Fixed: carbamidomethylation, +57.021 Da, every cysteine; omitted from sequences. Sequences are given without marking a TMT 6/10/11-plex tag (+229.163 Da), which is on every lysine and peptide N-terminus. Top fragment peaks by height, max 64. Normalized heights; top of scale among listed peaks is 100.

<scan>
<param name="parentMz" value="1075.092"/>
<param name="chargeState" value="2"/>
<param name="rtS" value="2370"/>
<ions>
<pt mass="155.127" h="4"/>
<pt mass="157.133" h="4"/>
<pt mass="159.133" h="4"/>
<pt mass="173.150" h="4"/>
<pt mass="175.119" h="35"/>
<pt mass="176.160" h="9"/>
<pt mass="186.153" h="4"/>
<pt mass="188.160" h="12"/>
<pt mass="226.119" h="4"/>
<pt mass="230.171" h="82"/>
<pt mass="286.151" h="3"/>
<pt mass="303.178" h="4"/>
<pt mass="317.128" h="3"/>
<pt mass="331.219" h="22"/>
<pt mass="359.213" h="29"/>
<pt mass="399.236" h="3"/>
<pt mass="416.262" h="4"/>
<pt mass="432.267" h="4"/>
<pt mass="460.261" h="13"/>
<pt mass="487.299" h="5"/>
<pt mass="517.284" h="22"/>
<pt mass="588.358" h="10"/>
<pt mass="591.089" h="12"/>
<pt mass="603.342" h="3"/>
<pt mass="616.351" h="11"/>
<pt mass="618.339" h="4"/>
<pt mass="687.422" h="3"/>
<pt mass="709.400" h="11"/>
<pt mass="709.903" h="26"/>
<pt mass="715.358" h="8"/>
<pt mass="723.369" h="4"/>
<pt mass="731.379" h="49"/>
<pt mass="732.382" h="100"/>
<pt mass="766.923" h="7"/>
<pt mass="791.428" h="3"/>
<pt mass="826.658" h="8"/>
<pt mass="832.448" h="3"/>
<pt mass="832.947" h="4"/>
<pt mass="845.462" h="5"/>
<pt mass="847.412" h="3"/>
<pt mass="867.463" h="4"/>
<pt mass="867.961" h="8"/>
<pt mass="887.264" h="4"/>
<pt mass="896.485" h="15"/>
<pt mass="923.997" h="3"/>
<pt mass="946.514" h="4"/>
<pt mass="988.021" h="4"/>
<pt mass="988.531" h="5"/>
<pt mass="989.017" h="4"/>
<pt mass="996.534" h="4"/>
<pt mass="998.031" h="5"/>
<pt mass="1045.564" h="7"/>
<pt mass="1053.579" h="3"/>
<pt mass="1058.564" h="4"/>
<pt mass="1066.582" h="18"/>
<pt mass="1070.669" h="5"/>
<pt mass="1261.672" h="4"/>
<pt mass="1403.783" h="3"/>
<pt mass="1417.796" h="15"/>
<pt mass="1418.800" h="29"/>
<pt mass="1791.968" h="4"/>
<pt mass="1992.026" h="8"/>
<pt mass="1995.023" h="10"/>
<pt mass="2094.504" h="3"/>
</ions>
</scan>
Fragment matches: 175.119 = y1 | 303.178 = y2 | 416.262 = y3 | 487.299 = y4 | 618.339 = y5 | 732.382 = y6 | 847.412 = y7 | 1418.800 = y10 | 709.903 = y10++ | 845.462 = y13++ | 359.213 = b1 | 460.261 = b2 | 517.284 = b3 | 616.351 = b4 | 731.379 = b5 | 1417.796 = b9 | 709.400 = b9++ | 867.463 = b12++ | 923.997 = b13++ | 286.151 = y2-NH3 | 399.236 = y3-NH3 | 715.358 = y6-NH3 | 331.219 = a1 | 432.267 = a2 | 588.358 = a4 | 1066.582 = p-NH3++ | 317.128 = NMA internal | 687.422 = DLTK internal | 230.171 = cleaved tag | 867.961 = b12++ isotope
Likeliest peptide: ETGVDLTKDNMALQR
Confidence: 99%
Mods: only the fixed ones
Formula: C85[13C]8H159N23[15N]2O30S
Intensity explained: 75%
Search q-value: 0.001
Protein: Stress-70 protein, mitochondrial (Hspa9, P38647)
Species: Mus musculus
Observed mass: 2148.169 Da
Residues the ladder does not order: L6-K8

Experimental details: Material from Mus musculus was analysed. Proteome profiling of tibialis anterior muscle from wild-type C57BL/6 mice and two dystrophin-deficient Duchenne muscular dystrophy models (mdx and mdx52) at three ages, with three mice per group. Each age was analysed as one TMT10 set containing all three genotypes, then fractionated by peptide isoelectric focusing. Recorded for this sample: strain: C57BL/6 background; material: tibialis anterior muscle; health: mixed: healthy and Duchenne muscular dystrophy models; multiplexed genotypes: wild type, mdx, mdx52 (3 mice each); fraction: IEF fraction 43. Digest: trypsin. Mass spectrometer: Q Exactive. Fragmentation method: HCD.